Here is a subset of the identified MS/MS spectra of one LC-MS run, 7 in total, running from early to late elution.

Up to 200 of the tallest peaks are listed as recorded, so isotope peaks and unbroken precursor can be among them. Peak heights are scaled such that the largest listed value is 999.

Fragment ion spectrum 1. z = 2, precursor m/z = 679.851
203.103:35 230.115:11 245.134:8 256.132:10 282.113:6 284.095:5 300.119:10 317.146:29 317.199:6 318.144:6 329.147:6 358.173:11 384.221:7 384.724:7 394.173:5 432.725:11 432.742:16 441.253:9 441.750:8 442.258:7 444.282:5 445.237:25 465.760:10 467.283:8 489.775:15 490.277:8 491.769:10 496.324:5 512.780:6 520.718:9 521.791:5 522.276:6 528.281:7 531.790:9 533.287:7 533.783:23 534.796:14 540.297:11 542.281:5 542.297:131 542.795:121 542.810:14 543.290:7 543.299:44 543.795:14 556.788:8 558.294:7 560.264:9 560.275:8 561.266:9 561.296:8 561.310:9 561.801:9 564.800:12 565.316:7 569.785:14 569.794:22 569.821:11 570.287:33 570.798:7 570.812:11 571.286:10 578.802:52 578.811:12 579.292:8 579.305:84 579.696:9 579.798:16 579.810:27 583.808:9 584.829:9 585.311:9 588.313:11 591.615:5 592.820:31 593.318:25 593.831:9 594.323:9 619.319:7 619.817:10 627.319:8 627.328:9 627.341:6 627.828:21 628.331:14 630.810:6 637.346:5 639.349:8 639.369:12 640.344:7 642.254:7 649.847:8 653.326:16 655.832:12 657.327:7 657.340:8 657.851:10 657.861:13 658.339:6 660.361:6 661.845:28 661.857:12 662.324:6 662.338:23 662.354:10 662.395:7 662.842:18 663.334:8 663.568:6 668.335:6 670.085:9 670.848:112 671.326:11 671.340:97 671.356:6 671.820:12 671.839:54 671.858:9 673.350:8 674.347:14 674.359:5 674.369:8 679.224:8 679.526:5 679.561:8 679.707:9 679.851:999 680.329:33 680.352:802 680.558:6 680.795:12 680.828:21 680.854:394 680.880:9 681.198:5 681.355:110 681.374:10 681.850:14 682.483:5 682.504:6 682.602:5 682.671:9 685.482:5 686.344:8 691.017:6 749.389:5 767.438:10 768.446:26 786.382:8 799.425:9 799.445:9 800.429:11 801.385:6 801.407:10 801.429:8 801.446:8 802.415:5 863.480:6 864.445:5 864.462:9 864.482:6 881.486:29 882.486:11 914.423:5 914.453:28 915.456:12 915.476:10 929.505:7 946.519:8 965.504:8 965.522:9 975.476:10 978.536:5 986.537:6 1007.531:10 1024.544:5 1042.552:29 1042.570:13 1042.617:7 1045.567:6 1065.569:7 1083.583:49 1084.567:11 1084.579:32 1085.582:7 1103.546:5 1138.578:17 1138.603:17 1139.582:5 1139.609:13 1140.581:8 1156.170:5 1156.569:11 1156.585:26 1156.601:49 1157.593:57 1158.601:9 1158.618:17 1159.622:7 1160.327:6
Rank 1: QM[+15.9949]RQIIQQNPS (prob. 90%)
Monoisotopic mass: 1357.6772 Da | Share of listed intensity explained: 52%
Explained peaks: 203.103 (y2); 317.146 (y3); 686.344 (y6); 799.425 (y7); 1083.583 (y9); 542.297 (y9^2+); 560.264 (b4); 673.350 (b5); 1042.552 (b8); 1156.585 (b9); 578.802 (b9^2+); 627.328 (b10^2+); 300.119 (y3-NH3); 668.335 (y6-H2O); 1065.569 (y9-H2O); 533.287 (y9-H2O^2+); 533.783 (y9-NH3^2+); 1024.544 (b8-H2O); 512.780 (b8-H2O^2+); 1138.578 (b9-H2O); 569.794 (b9-H2O^2+); 570.287 (b9-NH3^2+); 670.848 (prec-H2O^2+); 671.326 (prec-NH3^2+); 679.851 (prec^2+); 542.795 (y9^2+ isotope); 543.299 (y9^2+ 2nd isotope); 543.795 (y9^2+ 3rd isotope); 674.359 (b5 isotope); 680.352 (prec^2+ isotope); 1084.579 (y9 isotope); 1085.582 (y9 2nd isotope); 1139.582 (b9-H2O isotope)

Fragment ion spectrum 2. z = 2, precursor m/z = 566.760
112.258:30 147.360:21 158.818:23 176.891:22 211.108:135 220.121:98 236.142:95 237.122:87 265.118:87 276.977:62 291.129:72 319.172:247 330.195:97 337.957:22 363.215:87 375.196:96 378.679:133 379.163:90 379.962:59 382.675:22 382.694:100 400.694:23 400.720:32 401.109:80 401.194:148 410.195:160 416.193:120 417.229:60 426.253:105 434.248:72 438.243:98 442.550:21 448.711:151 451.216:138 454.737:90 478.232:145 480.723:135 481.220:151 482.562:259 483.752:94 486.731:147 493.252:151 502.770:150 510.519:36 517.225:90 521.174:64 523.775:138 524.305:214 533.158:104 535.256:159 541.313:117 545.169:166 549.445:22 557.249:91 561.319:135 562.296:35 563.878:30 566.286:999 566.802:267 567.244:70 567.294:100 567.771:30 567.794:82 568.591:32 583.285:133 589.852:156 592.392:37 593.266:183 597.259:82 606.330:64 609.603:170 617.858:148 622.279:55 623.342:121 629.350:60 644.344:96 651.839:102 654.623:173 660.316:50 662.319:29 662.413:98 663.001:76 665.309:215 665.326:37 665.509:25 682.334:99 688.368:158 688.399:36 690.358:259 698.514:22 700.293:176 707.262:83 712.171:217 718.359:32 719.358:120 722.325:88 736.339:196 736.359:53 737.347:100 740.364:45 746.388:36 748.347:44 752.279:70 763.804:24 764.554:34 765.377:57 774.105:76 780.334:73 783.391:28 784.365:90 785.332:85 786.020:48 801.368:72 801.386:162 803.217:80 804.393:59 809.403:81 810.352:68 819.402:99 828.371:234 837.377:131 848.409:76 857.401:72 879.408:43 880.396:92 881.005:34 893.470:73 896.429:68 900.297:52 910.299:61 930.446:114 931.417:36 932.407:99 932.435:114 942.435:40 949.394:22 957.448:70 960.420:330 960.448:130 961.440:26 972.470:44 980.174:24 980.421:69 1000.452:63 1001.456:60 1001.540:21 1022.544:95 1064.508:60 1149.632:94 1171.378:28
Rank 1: ATPRYM[+15.9949]TYN (prob. 90%)
Monoisotopic mass: 1131.5019 Da | Share of listed intensity explained: 11%
Explained peaks: 707.262 (y5); 960.420 (y7); 480.723 (y7^2+); 426.253 (b4); 736.339 (b6); 837.377 (b7); 1000.452 (b8); 379.163 (y3-H2O); 410.195 (b7-H2O^2+); 481.220 (y7^2+ isotope); 737.347 (b6 isotope); 1001.456 (b8 isotope)

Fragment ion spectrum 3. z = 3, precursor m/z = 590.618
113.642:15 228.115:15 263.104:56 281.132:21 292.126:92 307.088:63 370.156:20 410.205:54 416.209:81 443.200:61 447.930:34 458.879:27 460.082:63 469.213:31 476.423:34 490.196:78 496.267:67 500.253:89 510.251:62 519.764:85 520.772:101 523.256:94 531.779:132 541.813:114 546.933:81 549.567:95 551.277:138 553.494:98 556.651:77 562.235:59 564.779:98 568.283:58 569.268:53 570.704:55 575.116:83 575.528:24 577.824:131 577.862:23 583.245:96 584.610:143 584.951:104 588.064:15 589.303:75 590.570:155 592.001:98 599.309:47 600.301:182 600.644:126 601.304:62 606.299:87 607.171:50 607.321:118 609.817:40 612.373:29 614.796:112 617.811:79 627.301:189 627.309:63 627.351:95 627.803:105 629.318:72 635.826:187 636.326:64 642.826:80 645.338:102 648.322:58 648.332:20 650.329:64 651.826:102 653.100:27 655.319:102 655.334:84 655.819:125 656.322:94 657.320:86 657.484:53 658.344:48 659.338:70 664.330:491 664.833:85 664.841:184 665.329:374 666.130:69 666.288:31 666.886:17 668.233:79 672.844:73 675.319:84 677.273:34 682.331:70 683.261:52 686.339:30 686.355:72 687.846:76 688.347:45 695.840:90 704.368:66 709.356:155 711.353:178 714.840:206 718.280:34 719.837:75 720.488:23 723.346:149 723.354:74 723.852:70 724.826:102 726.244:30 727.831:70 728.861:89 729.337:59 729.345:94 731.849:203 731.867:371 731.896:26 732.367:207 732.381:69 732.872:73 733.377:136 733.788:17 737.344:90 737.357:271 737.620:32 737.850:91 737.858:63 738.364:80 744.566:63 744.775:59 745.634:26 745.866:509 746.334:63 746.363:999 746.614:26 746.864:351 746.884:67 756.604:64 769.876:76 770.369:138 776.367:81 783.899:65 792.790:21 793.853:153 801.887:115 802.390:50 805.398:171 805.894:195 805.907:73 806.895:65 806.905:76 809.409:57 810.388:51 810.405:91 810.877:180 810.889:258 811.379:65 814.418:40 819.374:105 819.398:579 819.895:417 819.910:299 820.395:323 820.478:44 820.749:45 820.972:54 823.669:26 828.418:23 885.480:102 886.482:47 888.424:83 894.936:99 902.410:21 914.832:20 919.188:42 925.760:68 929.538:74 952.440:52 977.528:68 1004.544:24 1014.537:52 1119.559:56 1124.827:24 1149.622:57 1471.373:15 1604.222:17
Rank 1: SQQRWKAANEAGYFN (prob. 99%)
Monoisotopic mass: 1768.8281 Da | Share of listed intensity explained: 25%
Explained peaks: 443.200 (y3); 500.253 (b4); 686.339 (b5); 885.480 (b7); 600.301 (b10^2+); 635.826 (b11^2+); 664.330 (b12^2+); 745.866 (b13^2+); 819.398 (b14^2+); 263.104 (y2-NH3); 683.261 (y6-NH3); 627.301 (b11-NH3^2+); 655.319 (b12-H2O^2+); 655.819 (b12-NH3^2+); 737.344 (b13-NH3^2+); 810.405 (b14-H2O^2+); 810.877 (b14-NH3^2+); 658.344 (a5); 584.610 (prec-H2O^3+); 599.309 (internal QQRW); 627.803 (b11-NH3^2+ isotope); 636.326 (b11^2+ isotope); 656.322 (b12-NH3^2+ isotope); 664.833 (b12^2+ isotope); 737.850 (b13-NH3^2+ isotope); 811.379 (b14-NH3^2+ isotope); 819.895 (b14^2+ isotope); 820.395 (b14^2+ 2nd isotope); 886.482 (b7 isotope)

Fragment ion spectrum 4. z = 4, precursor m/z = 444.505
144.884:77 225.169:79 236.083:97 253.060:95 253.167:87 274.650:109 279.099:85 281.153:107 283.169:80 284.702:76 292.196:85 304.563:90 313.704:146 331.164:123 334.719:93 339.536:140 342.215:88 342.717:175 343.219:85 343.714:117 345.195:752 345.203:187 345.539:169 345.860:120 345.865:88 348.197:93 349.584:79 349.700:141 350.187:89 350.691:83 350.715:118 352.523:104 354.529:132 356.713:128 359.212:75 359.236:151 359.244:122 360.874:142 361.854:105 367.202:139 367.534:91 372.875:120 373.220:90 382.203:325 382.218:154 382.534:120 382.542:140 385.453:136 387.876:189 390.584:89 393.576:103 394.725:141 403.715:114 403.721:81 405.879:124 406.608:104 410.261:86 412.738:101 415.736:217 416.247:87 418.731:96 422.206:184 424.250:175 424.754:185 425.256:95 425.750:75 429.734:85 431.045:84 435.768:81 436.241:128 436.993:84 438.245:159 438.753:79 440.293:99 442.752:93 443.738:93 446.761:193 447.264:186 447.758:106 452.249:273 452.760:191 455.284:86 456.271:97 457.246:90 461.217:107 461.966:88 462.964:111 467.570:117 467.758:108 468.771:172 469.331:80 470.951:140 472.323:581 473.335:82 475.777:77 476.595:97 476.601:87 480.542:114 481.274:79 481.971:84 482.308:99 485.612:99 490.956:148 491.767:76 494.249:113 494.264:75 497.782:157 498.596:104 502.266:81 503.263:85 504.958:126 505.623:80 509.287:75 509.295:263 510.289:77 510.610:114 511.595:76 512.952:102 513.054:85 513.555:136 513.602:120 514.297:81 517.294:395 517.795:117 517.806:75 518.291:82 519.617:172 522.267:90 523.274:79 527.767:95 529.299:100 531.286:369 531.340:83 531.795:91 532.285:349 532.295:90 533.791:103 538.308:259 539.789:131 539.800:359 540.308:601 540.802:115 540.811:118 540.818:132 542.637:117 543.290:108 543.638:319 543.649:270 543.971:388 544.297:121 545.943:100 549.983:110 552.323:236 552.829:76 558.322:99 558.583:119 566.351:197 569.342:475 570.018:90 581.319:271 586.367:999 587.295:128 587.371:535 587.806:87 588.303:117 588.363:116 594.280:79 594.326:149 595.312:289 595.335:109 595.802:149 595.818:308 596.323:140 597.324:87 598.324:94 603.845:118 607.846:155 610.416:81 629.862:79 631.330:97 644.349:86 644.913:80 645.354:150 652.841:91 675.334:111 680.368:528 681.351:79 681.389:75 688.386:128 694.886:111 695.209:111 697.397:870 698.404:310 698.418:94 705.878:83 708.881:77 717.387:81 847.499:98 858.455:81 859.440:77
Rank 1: ARARKEYWQNLRIA (prob. 90%)
Monoisotopic mass: 1773.9751 Da | Share of listed intensity explained: 22%
Explained peaks: 359.244 (y3); 472.323 (y4); 586.367 (y5); 455.284 (b4); 292.196 (b5^2+); 356.713 (b6^2+); 438.245 (b7^2+); 531.286 (b8^2+); 354.529 (b8^3+); 595.312 (b9^2+); 708.881 (b11^2+); 342.215 (y3-NH3); 569.342 (y5-NH3); 697.397 (y6-NH3); 587.806 (y9-H2O^2+); 566.351 (b5-NH3); 348.197 (b6-NH3^2+); 858.455 (b7-NH3); 429.734 (b7-NH3^2+); 587.371 (y5 isotope); 588.303 (y9-H2O^2+ isotope); 595.818 (b9^2+ isotope); 596.323 (b9^2+ 2nd isotope); 698.404 (y6-NH3 isotope)

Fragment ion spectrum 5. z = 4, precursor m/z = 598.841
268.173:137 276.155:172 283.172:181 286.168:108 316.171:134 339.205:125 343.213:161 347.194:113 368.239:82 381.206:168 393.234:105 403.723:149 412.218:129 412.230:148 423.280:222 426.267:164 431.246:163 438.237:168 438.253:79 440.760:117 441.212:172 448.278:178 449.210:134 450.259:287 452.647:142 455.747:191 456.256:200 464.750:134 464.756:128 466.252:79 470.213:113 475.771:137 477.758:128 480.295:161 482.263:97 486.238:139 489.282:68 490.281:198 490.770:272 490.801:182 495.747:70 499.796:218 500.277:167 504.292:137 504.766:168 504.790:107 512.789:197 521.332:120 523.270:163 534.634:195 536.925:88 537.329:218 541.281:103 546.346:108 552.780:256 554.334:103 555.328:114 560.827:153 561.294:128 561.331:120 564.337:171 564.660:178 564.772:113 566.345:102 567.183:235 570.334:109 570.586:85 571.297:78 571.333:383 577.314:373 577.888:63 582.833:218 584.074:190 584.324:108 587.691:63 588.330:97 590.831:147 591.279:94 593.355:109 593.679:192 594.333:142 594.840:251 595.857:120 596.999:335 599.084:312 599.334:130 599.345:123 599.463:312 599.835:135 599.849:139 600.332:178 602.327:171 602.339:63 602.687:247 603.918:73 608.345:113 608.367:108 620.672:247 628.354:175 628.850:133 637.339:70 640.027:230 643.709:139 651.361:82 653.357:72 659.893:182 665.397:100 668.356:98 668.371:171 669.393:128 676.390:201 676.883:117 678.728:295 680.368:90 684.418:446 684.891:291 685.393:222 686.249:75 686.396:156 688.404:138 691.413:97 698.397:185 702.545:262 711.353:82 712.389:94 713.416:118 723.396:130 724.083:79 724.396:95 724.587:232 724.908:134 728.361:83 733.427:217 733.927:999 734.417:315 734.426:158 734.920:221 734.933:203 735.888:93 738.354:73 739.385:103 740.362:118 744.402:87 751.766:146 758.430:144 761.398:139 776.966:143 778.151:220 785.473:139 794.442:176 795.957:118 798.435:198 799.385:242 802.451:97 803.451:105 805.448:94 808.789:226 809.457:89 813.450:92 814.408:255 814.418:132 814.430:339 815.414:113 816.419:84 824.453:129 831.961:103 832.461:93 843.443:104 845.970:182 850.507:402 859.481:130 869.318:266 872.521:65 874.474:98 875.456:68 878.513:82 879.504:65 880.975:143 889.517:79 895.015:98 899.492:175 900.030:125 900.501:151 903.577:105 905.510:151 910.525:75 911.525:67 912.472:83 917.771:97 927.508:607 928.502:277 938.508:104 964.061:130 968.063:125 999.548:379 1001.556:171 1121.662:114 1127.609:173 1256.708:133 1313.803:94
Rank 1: NTLHKYGIPIGAKPTNVQLAKE (prob. 90%)
Monoisotopic mass: 2391.3274 Da | Share of listed intensity explained: 18%
Explained peaks: 276.155 (y2); 347.194 (y3); 588.330 (y5); 999.548 (y9); 500.277 (y9^2+); 628.354 (y12^2+); 684.891 (y13^2+); 733.427 (y14^2+); 489.282 (y14^3+); 964.061 (y18^2+); 594.333 (b5); 814.418 (b7); 927.508 (b8); 512.789 (b9^2+); 602.339 (b17^3+); 570.334 (y5-H2O); 571.297 (y5-NH3); 669.393 (y6-H2O); 555.328 (y10-H2O^2+); 590.831 (y11-H2O^2+); 676.390 (y13-NH3^2+); 724.908 (y14-NH3^2+); 809.457 (y16-H2O^2+); 449.210 (b4-NH3); 577.314 (b5-NH3); 739.385 (b6-H2O); 740.362 (b6-NH3); 455.747 (b8-NH3^2+); 688.404 (b13-H2O^2+); 628.850 (y12^2+ isotope); 685.393 (y13^2+ isotope); 815.414 (b7 isotope); 816.419 (b7 2nd isotope)

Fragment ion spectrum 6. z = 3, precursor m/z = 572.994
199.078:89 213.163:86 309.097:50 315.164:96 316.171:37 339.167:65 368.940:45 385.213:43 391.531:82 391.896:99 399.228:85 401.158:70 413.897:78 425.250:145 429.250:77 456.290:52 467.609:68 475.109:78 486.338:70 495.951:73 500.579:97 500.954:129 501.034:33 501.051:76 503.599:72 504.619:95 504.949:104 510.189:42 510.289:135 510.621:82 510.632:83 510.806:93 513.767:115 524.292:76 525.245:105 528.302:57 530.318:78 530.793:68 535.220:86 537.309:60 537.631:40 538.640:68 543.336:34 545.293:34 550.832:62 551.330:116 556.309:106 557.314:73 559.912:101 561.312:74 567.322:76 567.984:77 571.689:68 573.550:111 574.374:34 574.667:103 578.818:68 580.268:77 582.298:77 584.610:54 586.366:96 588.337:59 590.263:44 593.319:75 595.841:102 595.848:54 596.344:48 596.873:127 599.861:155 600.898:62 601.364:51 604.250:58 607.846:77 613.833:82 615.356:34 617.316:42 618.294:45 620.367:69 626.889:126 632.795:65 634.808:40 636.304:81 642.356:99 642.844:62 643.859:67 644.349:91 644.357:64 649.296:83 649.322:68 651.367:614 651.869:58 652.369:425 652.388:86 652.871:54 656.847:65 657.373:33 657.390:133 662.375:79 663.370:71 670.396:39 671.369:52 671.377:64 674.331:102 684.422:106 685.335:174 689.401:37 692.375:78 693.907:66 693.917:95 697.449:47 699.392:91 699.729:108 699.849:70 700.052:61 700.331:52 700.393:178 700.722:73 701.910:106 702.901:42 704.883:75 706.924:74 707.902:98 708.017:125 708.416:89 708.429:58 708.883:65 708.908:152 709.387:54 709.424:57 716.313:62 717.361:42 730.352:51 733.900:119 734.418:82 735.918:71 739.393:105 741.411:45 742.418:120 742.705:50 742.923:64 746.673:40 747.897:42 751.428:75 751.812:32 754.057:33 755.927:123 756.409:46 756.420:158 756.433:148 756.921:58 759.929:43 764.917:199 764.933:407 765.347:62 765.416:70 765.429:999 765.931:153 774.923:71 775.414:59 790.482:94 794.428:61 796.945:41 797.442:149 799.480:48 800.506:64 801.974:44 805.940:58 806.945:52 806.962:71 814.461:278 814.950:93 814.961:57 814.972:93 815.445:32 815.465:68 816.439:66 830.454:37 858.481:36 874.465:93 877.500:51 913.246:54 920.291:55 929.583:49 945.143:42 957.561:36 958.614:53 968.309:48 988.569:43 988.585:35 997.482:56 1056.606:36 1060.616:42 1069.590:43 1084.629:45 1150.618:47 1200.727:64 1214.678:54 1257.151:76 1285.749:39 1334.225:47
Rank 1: SQVIKDKLFNQINVA (prob. 99%)
Monoisotopic mass: 1715.9570 Da | Share of listed intensity explained: 19%
Explained peaks: 701.910 (y12^2+); 751.428 (y13^2+); 315.164 (b3); 671.377 (b6); 799.480 (b7); 530.318 (b9^2+); 651.367 (b11^2+); 707.902 (b12^2+); 764.933 (b13^2+); 814.461 (b14^2+); 399.228 (y4-NH3); 806.962 (y14-NH3^2+); 578.818 (b10-NH3^2+); 642.356 (b11-H2O^2+); 642.844 (b11-NH3^2+); 699.392 (b12-NH3^2+); 755.927 (b13-H2O^2+); 756.420 (b13-NH3^2+); 805.940 (b14-NH3^2+); 567.322 (prec-NH3^3+); 316.171 (b3 isotope); 651.869 (b11^2+ isotope); 756.433 (b13-H2O^2+ isotope); 756.921 (b13-NH3^2+ isotope); 814.961 (b14^2+ isotope); 815.465 (b14^2+ 2nd isotope)

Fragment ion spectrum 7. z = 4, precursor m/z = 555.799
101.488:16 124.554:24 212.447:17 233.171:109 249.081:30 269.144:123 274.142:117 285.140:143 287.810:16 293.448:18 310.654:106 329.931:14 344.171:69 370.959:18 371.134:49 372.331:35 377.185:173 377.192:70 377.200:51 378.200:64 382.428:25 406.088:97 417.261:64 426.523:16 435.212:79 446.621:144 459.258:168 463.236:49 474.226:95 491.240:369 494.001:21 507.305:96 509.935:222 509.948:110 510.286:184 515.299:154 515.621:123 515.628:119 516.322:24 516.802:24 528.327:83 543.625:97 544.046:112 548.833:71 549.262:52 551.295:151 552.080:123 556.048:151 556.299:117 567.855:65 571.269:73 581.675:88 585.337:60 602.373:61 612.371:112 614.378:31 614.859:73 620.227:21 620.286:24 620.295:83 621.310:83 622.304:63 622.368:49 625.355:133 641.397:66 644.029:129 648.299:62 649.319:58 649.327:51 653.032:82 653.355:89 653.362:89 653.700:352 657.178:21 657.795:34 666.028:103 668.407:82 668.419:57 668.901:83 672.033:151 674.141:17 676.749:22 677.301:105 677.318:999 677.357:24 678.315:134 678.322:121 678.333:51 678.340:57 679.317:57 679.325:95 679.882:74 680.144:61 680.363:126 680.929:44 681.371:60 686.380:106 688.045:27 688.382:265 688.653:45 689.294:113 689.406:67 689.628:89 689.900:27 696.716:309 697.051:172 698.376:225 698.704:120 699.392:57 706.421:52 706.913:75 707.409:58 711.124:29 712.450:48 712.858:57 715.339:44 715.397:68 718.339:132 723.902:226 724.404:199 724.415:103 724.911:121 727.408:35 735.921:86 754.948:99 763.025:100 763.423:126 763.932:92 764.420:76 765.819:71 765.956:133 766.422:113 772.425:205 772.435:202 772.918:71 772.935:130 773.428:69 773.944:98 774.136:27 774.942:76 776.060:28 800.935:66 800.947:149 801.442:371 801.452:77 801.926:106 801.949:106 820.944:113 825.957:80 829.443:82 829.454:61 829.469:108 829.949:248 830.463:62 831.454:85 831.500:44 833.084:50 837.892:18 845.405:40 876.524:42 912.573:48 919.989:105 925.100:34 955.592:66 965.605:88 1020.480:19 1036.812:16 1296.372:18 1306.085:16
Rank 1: RGYWGGPAFLRKLFHLGMN (prob. 99%)
Monoisotopic mass: 2219.1575 Da | Share of listed intensity explained: 30%
Explained peaks: 571.269 (y5); 718.339 (y6); 614.859 (y10^2+); 688.382 (y11^2+); 459.258 (y11^3+); 723.902 (y12^2+); 772.435 (y13^2+); 515.299 (y13^3+); 800.947 (y14^2+); 829.454 (y15^2+); 377.192 (b3); 620.295 (b5); 310.654 (b5^2+); 677.318 (b6); 845.405 (b8); 653.032 (b17^3+); 696.716 (b18^3+); 679.882 (y11-NH3^2+); 715.397 (y12-NH3^2+); 820.944 (y15-NH3^2+); 686.380 (b12-H2O^2+); 649.327 (a6); 551.295 (prec-H2O^4+); 417.261 (internal FLR); 653.362 (b17^3+ isotope); 678.322 (b6 isotope); 697.051 (b18^3+ isotope); 724.404 (y12^2+ isotope); 724.911 (y12^2+ 2nd isotope); 772.935 (y13^2+ isotope); 801.452 (y14^2+ isotope); 801.949 (y14^2+ 2nd isotope)

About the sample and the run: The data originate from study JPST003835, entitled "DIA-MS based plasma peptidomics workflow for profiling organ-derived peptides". The analysed material came from Mus musculus. Sample details: material: liver; extract: endogenous peptide extract. Note that the peptides were measured with no protease digestion. The experiment used timsTOF HT as its mass spectrometer.